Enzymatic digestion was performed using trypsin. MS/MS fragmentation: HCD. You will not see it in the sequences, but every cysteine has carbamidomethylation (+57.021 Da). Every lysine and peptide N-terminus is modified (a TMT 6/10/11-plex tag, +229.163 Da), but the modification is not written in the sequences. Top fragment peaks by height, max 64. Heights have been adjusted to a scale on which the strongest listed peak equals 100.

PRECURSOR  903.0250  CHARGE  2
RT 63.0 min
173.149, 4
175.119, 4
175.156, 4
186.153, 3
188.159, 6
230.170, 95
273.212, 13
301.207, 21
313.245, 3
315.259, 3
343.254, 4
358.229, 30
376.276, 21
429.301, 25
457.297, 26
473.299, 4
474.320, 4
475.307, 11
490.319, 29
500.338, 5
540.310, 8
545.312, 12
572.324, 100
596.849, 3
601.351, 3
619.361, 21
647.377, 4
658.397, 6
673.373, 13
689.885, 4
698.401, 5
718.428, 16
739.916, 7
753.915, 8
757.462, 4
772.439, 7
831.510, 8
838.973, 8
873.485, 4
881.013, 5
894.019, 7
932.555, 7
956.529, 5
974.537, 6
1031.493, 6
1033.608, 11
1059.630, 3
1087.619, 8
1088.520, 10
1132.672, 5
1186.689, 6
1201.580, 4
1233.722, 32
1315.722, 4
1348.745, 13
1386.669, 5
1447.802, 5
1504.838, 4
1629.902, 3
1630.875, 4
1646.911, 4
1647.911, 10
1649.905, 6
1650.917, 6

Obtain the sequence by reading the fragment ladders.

Precursor (2+) at m/z 903.0250: neutral mass 1804.035 Da.

Series: y; read from: C-terminus; start: water plus a proton (19.018):
y1 376.276: +357.258 = K(+229.16)
y2 490.319: +114.043 = N
y3 619.361: +129.042 = E
y4 718.428: +99.067 = V
y5 831.510: +113.082 = L/I
y6 932.555: +101.045 = T
y7 1033.608: +101.053 = T
y8 1132.672: +99.064 = V
y9 1233.722: +101.050 = T
y10 1348.745: +115.023 = a mass that would fit D
y(n) 1504.838: +156.093 = a gap, perhaps R, or G + V
What remains between the final y ion and the whole peptide (MH+)? 300.20 = A with the terminal +229.16

b ions: N-terminus first, starting mass one proton (1.007):
b1 301.207: +300.200 = A with the terminal +229.16
b2 358.229: +57.022 = G
b3 457.297: +99.068 = V
b4 572.324: +115.027 = a mass that would fit D
b5 673.373: +101.049 = T
b6 772.439: +99.066 = V
b7 873.485: +101.046 = T
b8 974.537: +101.052 = T
b9 1087.619: +113.082 = L/I
b10 1186.689: +99.070 = V
b11 1315.722: +129.033 = E
Between the last b ion and the whole peptide (MH+ - H2O): 471.31 = a gap, perhaps K(+229.16) + N

Result: AGV<gap 115.027>TVTTLVENK, incomplete where a mass is shown. Any L could be I.

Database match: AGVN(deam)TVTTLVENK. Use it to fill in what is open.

115.027 = N(deam) (calculated 115.027)
Whole peptide: calculated 1804.035 Da, measured 1804.035.

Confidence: secure
Explained peaks: tag ion at 230.170 | a1 at 273.212 | b1 at 301.207 | b2 at 358.229 | y1 at 376.276 | a3 at 429.301 | b3 at 457.297 | y2 at 490.319 | b4 at 572.324 | y3-H2O at 601.351 | y3 at 619.361 | b5 at 673.373 | y4 at 718.428 | b6 at 772.439 | y5 at 831.510 | b7 at 873.485 | precursor-H2O 2+ at 894.019 | y6 at 932.555 | b8-H2O at 956.529 | b8 at 974.537 | y7 at 1033.608 | a9 at 1059.630 | b9 at 1087.619 | y8 at 1132.672 | b10 at 1186.689 | y9 at 1233.722 | b11 at 1315.722 | y10 at 1348.745 | y12 at 1504.838